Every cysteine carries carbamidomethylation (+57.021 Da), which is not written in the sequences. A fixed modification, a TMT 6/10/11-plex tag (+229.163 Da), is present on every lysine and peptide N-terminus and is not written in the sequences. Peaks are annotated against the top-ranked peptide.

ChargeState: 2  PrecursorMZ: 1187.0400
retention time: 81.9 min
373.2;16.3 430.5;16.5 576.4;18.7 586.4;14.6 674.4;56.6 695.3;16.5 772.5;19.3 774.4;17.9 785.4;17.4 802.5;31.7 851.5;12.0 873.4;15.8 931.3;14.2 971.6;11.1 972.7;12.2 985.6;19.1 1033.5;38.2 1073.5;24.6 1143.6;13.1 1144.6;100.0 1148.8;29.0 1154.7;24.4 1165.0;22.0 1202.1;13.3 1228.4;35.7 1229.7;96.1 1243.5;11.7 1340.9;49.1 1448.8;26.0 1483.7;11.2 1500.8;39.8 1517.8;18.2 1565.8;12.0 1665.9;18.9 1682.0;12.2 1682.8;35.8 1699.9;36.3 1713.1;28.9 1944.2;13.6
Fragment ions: 1144.6: y9 | 1340.9: y11 | 1500.8: y12 | 1699.9: y14 | 972.7: y16^2 | 430.5: b2 | 674.4: b4 | 802.5: b5 | 873.4: b6 | 1033.5: b7 | 1229.7: b9 | 772.5: y6-H2O | 1483.7: y12-NH3 | 1682.8: y14-NH3 | 785.4: b5-NH3 | 1565.8: b12-H2O | 774.4: a5
Sequences that fit:
* AEEDQACPVPQEEEEEVR 90%
Taxon: Mus musculus | Observed mass: 2372.065 Da | Residues whose order the peaks leave open: A1-E2, E3-D4, P8-V9, P10-R18

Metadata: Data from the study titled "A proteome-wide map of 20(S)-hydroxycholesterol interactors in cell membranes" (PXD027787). Sample: Mus musculus. The enzyme used for digestion was trypsin. Method used for fragmentation: CID. Expect fragment mass errors of up to 0.5 m/z.